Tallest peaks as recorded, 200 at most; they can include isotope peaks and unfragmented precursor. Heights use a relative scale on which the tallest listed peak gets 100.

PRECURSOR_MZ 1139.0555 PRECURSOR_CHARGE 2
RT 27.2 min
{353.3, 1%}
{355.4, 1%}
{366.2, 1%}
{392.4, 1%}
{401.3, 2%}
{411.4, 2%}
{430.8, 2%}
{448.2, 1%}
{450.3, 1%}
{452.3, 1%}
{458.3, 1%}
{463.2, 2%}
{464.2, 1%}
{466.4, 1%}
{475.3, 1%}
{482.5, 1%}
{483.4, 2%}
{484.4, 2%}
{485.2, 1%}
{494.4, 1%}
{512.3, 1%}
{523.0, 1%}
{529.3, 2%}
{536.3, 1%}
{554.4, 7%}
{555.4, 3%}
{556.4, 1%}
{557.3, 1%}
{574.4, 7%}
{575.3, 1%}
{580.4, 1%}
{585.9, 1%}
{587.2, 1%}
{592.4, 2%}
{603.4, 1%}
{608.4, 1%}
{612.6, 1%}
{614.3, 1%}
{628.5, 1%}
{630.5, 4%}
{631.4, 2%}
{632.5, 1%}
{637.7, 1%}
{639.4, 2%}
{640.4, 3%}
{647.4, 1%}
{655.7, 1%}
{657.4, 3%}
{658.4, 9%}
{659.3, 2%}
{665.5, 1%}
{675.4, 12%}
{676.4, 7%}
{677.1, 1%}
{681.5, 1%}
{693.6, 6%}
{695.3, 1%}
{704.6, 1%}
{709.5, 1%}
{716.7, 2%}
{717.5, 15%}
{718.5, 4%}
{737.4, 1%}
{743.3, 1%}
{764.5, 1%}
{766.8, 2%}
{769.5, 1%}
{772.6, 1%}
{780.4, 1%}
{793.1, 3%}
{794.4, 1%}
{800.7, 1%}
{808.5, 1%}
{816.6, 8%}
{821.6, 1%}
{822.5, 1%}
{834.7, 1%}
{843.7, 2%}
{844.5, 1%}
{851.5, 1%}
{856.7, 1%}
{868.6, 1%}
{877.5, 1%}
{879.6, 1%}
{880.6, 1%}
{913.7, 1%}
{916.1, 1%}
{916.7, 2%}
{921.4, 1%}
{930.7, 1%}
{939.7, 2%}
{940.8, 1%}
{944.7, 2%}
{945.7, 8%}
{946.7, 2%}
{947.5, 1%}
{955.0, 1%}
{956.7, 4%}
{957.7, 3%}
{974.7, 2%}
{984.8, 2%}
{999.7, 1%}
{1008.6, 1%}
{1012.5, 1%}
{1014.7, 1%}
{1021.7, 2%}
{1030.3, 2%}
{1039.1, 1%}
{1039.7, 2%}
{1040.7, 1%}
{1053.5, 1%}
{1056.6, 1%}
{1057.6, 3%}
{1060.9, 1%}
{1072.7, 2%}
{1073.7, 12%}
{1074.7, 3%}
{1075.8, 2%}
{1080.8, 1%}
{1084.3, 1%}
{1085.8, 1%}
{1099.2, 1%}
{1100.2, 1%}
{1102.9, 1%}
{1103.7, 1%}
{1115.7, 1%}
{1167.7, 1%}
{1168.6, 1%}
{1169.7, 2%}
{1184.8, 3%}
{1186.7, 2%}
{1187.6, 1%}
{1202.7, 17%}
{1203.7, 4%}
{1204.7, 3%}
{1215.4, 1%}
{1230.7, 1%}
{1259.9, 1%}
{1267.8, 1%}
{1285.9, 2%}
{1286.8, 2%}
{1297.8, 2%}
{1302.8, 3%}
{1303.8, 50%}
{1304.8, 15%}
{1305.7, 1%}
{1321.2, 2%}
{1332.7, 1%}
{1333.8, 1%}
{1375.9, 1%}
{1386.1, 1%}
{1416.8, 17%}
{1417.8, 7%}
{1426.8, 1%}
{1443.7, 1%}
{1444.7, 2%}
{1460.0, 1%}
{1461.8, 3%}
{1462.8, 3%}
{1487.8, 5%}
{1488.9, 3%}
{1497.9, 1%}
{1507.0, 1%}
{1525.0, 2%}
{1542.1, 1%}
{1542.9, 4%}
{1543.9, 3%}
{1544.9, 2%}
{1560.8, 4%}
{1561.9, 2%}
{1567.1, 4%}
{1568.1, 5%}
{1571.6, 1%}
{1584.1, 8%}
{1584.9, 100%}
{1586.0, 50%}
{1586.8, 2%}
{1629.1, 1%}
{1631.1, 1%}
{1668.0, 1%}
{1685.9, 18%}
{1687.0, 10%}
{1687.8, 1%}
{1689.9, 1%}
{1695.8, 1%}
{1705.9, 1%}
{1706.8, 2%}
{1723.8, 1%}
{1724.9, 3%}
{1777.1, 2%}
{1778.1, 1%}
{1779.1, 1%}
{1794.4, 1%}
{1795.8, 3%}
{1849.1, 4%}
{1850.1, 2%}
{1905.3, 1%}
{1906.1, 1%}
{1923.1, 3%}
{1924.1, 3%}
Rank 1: EAGGNYTPALTEQEVYAQVAR[+10.0083]
Assignment confidence: 99%
PTMs: a heavy SILAC label on R21
Chemical formula: C92[13C]6H151N23[15N]4O35
Monoisotopic mass: 2276.0949 Da
Precursor mass error: +0.7 ppm
Share of listed intensity explained: 63%
Bonds covered: 14 of 20
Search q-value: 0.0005
Protein match: Paired amphipathic helix protein Sin3a (Sin3a, Q60520)
Residues: 344-364
Order not shown by the fragments: E1-N5, V19-R21
Assigned peaks:
ion	m/z
a5	401.3
y4	483.4
y5	554.4
y5 M+1	555.4
b6-H2O	574.4
b7-H2O	675.4
y6	717.5
y6 M+1	718.5
y14^2+	793.1
y7	816.6
y15^2+	843.7
y8	945.7
b10-H2O	956.7
b11-H2O	1057.6
y9	1073.7
y10-H2O	1184.8
y10	1202.7
y10 M+1	1203.7
b12	1204.7
y11	1303.8
y11 M+1	1304.8
y12	1416.8
y12 M+1	1417.8
b14	1461.8
b14 M+1	1462.8
y13	1487.8
y13 M+1	1488.9
b15-H2O	1542.9
b15	1560.8
b15 M+1	1561.9
y14	1584.9
y14 M+1	1586.0
y15	1685.9
y15 M+1	1687.0
b16-NH3	1706.8
y16	1849.1
y16 M+1	1850.1
b18	1923.1
b18 M+1	1924.1

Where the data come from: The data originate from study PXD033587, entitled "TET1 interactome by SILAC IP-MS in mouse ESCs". Sample: Mus musculus. Recorded for this sample: material: embryonic stem cells; silac mix: empty vector IP (light) vs Tet1 FLAG IP (heavy). Enzymatic digestion was performed using trypsin. Spectra were recorded on LTQ Orbitrap Velos using CID fragmentation. MS2 resolution: low (0.5 m/z tolerance).